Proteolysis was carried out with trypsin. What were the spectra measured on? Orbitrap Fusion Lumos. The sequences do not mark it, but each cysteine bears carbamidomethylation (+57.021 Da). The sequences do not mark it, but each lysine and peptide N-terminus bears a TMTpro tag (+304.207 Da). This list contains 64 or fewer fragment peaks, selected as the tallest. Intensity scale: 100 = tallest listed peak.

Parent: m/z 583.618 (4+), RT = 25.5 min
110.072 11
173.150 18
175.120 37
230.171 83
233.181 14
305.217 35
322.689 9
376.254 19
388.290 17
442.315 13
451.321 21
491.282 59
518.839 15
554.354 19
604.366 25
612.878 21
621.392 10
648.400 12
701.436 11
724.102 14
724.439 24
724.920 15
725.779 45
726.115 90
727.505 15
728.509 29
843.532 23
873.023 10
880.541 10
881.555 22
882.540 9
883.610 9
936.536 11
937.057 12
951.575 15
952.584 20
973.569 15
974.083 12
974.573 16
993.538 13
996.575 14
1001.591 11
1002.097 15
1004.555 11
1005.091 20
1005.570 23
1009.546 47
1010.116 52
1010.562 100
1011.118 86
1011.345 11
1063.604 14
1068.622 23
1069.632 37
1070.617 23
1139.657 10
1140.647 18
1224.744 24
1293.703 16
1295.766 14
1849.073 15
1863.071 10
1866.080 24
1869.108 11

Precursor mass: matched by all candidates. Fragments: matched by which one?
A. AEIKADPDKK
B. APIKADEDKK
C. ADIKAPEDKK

C.

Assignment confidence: 0.99
Ion assignments:
m/z 305.22: cleaved tag
m/z 376.25: b1+
m/z 442.32: y2++
m/z 451.32: y1+
m/z 491.28: b2+
m/z 518.84: b4++
m/z 554.35: b5++
m/z 604.37: b3+
m/z 612.88: y5++
m/z 648.40: y6++
m/z 724.92: b8++
m/z 1224.74: y5+
m/z 1295.77: y6+